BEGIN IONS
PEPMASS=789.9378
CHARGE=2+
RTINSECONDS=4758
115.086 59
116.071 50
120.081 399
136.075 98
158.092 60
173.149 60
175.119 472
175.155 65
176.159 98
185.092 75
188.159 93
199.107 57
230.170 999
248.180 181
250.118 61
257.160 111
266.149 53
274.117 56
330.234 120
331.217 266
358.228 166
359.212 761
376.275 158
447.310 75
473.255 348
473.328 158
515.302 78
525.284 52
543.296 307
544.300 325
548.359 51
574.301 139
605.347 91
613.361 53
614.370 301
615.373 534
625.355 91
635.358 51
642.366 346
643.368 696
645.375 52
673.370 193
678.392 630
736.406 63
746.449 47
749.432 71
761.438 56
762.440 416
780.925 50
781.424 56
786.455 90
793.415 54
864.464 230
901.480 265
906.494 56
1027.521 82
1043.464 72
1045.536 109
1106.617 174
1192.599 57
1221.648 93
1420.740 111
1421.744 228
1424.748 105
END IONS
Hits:
1. [+229.1629]-QDTVIDGSFIVR 50%
2. [+229.1629]-QDTVLDGSFIVR 50%
I/L variants: identical fragment masses.
Fragment matches (first sequence): F immonium at 120.081 | y1-NH3 at 158.092 | y1 at 175.119 | whole tag at 230.170 | y2-NH3 at 257.160 | a1 at 330.234 | b1 at 358.228 | b2 at 473.255 | b3 at 574.301 | a4 at 645.375 | b4 at 673.370 | y6 at 678.392 | prec-H2O++ at 780.925 | prec-NH3++ at 781.424 | b5 at 786.455 | y7 at 793.415 | b6 at 901.480 | y8 at 906.494 | b8-H2O at 1027.521 | b8 at 1045.536 | y10 at 1106.617 | b9 at 1192.599 | y11 at 1221.648

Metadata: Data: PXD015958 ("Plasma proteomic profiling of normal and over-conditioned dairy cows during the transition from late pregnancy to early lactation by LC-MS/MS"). Sample organism: Bos taurus. The study asks how the plasma proteome of dairy cows changes during the transition from late pregnancy to early lactation, and whether it differs between over-conditioned (high body condition score) and normal cows. Plasma from 5 cows per group at days -49, +7 and +21 relative to calving was measured by TMT 10plex quantitative proteomics, with a pooled internal standard in each plex. Sample conditions: strain: Holstein; material: blood plasma. Protein digestion was performed with trypsin. Measured on Q Exactive Plus.